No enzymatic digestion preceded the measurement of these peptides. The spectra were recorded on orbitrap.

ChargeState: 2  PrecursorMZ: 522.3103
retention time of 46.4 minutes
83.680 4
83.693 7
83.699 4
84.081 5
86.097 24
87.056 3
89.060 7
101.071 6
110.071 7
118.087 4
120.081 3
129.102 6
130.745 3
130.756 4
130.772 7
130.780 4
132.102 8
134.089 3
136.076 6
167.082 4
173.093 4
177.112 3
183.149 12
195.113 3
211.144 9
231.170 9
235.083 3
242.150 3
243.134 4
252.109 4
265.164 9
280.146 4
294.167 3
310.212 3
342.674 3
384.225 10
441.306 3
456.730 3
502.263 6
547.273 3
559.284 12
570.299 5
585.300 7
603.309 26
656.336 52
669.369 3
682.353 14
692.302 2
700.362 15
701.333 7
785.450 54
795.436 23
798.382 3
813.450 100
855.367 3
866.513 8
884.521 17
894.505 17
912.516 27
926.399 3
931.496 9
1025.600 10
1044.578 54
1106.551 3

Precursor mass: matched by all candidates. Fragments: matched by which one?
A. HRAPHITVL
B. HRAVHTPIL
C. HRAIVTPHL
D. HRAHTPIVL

D
b and y ions matched in the spectrum: 5 for A, 3 for B, 3 for C and 9 for D.

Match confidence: firm, 99%
Interpreted peaks: y1 at 132.10, y2 at 231.17, y4 at 441.31, b2 at 294.17, b4 at 502.26, b5 at 603.31, b6 at 700.36, b7 at 813.45, b8 at 912.52, b5-H2O at 585.30, b6-H2O at 682.35, b7-H2O at 795.44, b8-H2O at 894.51, a7 at 785.45, a8 at 884.52, internal PI-CO at 183.15, internal PI at 211.14, internal PIV at 310.21, immonium L/I at 86.10, immonium H at 110.07